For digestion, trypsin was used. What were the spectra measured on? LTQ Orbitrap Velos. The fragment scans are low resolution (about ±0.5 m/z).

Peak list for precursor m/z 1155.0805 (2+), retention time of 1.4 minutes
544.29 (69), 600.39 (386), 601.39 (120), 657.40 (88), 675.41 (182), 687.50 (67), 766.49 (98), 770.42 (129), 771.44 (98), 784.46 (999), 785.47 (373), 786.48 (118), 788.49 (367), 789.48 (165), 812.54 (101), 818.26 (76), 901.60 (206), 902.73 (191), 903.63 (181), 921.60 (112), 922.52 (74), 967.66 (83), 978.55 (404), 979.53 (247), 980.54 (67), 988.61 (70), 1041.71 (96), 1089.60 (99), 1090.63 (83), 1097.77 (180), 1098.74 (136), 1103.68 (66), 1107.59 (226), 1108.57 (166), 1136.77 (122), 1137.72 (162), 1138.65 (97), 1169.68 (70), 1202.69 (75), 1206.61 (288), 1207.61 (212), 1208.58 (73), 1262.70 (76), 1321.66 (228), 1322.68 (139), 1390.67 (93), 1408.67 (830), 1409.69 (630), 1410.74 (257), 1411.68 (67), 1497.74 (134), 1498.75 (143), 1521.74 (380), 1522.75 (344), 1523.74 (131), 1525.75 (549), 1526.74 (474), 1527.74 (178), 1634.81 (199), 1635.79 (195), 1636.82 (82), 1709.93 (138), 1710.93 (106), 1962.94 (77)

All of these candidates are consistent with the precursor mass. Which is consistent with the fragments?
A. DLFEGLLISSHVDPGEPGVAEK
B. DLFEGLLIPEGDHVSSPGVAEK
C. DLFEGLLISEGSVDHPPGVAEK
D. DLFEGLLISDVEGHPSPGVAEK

D
Totals of matched b and y ions: 18 for A, 15 for B, 16 for C and 25 for D.

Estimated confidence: 0.99
Interpreted peaks:
  600.39 y6
  687.50 y7
  784.46 y8
  921.60 y9
  978.55 y10
  1107.59 y11
  1206.61 y12
  1321.66 y13
  1408.67 y14
  1521.74 y15
  1634.81 y16
  818.26 y16++
  967.66 y19++
  1097.77 y21++
  675.41 b6
  788.49 b7
  901.60 b8
  988.61 b9
  1103.68 b10
  1202.69 b11
  1525.75 b14
  1709.93 b16
  1962.94 b19
  766.49 y8-H2O
  1089.60 y11-H2O
  1390.67 y14-H2O
  544.29 b5-H2O
  657.40 b6-H2O
  770.42 b7-H2O
  601.39 y6 isotope
  785.47 y8 isotope
  789.48 b7 isotope
  922.52 y9 isotope
  979.53 y10 isotope
  1090.63 y11-H2O isotope
  1108.57 y11 isotope
  1207.61 y12 isotope
  1322.68 y13 isotope
  1409.69 y14 isotope
  1522.75 y15 isotope
  1526.74 b14 isotope
  1635.79 y16 isotope
  1710.93 b16 isotope